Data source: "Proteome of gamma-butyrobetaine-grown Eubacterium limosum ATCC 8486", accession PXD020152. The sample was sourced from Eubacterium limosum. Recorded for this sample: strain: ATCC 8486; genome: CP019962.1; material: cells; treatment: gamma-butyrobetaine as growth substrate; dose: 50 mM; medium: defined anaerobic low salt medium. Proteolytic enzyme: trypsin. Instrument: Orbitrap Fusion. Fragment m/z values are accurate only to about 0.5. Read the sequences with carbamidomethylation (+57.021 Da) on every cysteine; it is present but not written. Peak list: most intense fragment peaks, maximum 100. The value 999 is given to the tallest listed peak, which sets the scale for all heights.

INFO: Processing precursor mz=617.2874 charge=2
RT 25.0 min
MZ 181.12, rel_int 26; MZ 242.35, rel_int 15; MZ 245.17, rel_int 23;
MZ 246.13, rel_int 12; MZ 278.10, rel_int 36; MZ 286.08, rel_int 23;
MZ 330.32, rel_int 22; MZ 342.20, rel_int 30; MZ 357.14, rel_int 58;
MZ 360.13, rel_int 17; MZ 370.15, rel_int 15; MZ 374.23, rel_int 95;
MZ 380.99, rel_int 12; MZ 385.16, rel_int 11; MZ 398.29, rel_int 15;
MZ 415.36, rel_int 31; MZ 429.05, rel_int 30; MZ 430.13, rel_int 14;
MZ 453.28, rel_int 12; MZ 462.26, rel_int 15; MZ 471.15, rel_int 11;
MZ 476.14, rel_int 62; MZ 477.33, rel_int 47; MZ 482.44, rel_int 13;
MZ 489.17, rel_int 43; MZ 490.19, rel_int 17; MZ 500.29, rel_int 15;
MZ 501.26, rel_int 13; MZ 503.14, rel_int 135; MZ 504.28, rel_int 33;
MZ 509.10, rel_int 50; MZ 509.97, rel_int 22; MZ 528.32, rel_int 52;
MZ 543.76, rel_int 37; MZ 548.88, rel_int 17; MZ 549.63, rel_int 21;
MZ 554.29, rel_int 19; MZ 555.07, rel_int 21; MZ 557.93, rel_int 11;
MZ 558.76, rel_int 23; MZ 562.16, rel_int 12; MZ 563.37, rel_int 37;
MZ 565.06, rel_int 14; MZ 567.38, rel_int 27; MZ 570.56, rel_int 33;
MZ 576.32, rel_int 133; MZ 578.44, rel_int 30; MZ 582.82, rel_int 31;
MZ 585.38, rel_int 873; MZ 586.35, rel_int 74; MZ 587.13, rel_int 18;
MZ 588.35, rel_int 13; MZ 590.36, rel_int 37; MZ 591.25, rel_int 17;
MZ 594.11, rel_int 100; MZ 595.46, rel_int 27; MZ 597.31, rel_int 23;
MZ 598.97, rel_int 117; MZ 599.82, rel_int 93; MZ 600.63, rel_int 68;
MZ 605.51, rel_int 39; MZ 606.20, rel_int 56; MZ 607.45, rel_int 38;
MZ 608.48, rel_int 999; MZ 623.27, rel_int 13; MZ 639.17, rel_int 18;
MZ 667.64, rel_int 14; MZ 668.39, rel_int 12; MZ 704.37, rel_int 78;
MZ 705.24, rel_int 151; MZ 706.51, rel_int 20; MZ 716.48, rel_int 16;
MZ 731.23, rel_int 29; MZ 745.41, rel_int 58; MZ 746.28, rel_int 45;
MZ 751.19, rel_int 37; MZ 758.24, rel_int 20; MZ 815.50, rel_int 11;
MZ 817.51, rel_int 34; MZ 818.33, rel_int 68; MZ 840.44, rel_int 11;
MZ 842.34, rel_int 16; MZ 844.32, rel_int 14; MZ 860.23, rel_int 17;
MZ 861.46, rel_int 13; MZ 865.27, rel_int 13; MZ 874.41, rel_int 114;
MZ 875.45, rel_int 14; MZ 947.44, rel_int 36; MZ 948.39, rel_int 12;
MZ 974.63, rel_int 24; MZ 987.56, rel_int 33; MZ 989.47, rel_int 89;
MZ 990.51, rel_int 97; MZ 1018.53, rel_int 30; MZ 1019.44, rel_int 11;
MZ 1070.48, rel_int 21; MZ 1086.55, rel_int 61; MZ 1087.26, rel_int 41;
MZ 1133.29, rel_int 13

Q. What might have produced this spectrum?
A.
1. M(ox)PDEELENIK (prob. 99%)

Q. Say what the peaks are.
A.
| m/z | ion |
|---|---|
| 245.17 | b2 |
| 342.20 | b3-H2O |
| 374.23 | y3 |
| 489.17 | b4 |
| 490.19 | b4 M+1 |
| 503.14 | y4 |
| 504.28 | y4 M+1 |
| 543.76 | y9++ |
| 608.48 | precursor-H2O++ |
| 731.23 | b6 |
| 745.41 | y6 |
| 874.41 | y7 |
| 875.45 | y7 M+1 |
| 989.47 | y8 |
| 1070.48 | b9-NH3 |
| 1086.55 | y9 |

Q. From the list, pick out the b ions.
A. b2, b4 and b6.